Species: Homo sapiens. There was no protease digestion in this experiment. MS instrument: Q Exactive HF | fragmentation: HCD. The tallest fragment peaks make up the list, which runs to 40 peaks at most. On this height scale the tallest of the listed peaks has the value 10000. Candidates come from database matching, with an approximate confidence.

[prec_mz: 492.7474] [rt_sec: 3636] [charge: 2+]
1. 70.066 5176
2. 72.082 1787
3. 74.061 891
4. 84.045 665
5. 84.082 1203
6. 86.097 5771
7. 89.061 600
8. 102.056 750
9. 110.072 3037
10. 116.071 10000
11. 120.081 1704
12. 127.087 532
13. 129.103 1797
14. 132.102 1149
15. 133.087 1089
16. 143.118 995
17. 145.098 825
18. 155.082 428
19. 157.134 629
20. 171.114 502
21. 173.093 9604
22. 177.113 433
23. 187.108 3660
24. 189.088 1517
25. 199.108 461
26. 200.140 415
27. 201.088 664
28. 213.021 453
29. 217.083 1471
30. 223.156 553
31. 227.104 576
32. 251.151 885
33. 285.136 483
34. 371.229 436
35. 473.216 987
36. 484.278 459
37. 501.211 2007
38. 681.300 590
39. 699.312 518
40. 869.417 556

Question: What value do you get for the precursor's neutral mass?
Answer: 983.480 Da [(m/z − 1.00728) × 2].

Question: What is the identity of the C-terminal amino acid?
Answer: That is proline (P).

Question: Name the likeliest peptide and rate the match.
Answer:
- SEFHPTLGP | 0.99

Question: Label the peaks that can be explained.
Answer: P immonium = 70.066; T immonium = 74.061; E-H2O immonium = 84.045; L/I immonium = 86.097; E immonium = 102.056; H immonium = 110.072; y1+ = 116.071; F immonium = 120.081; internal LG-CO = 143.118; y2-H2O+ = 155.082; internal LG = 171.114; y2+ = 173.093; a2+ = 189.088; internal PT = 199.108; b2+ = 217.083; internal FH = 285.136; a4+ = 473.216; y5+ = 484.278; b4+ = 501.211; b6-H2O+ = 681.300; b6+ = 699.312; b8+ = 869.417

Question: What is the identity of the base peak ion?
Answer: The identity of the m/z 116.071 peak is y1+: the last residue (P), charge 1+.